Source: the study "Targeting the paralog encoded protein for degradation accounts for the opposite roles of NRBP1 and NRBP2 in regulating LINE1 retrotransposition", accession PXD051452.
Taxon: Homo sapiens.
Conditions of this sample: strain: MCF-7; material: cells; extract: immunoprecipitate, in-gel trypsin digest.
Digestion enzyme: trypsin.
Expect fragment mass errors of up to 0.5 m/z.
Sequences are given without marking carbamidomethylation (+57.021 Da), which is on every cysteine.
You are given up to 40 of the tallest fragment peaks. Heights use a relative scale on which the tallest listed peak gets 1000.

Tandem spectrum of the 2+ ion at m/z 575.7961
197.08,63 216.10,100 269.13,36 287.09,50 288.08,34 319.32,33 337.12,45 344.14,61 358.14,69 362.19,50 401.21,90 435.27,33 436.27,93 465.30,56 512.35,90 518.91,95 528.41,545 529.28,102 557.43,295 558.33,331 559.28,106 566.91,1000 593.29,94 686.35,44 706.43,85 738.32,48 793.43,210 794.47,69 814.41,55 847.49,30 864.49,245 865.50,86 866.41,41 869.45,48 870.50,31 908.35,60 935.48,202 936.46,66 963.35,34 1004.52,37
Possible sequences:
1. NTAASLQQW[+3.9949]K	good, 90%
Theoretical neutral mass: 1149.5778 Da | Error: -0.2 ppm | Matched intensity: 65% | Bonds covered: 9 of 9 | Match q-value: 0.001 | Protein: Survival motor neuron protein (SMN1, Q16637) | Position in protein: 84-93 | Species: Homo sapiens | Neutral mass: 1149.578 Da
Identified fragments: 566.91 [precursor-H2O++], 558.33 [b6], 864.49 [y7], 793.43 [y6], 935.48 [y8], 559.28 [b6 iso1], 216.10 [b2], 518.91 [y9++], 593.29 [y4], 865.50 [y7 iso1], 706.43 [y5], 358.14 [b4], 794.47 [y6 iso1], 936.46 [y8 iso1], 465.30 [y3], 814.41 [b8], 287.09 [b3], 337.12 [y2], 686.35 [b7], 1004.52 [b9], 269.13 [b3-H2O], 319.32 [y2-H2O], 847.49 [y7-NH3]